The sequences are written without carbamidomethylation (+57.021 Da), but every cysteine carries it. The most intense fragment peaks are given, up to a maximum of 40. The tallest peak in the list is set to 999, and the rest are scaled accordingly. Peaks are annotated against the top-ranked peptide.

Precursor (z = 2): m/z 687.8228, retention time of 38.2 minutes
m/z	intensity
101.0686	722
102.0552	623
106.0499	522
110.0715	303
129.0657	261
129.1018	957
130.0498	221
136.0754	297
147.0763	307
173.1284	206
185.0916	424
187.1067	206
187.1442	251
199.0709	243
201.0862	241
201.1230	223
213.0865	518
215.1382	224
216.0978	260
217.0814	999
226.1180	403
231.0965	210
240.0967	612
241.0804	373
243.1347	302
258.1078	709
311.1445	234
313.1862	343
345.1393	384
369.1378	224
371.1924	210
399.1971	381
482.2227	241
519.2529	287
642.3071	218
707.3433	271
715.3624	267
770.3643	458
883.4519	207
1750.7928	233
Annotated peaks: 106.0499 -> y1, 313.1862 -> b3, 642.3071 -> b6, 770.3643 -> b7, 883.4519 -> b8, 217.0814 -> y2-H2O, 345.1393 -> y3-H2O, 371.1924 -> internal EQL, 102.0552 -> imm(E)
Sequences that fit:
1. LAQAEEQLEQES: very likely
Modified residues: none | Molecular formula: C56H91N15O25 | Protein: Myosin-14 (Myh14, Q6URW6) | Taxon: Mus musculus

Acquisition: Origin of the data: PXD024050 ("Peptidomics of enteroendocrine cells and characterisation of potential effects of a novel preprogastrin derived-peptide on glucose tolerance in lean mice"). Species sampled: Mus musculus. Was there a digestion step? No, the peptides were measured without protease treatment. Spectra were acquired on Q Exactive.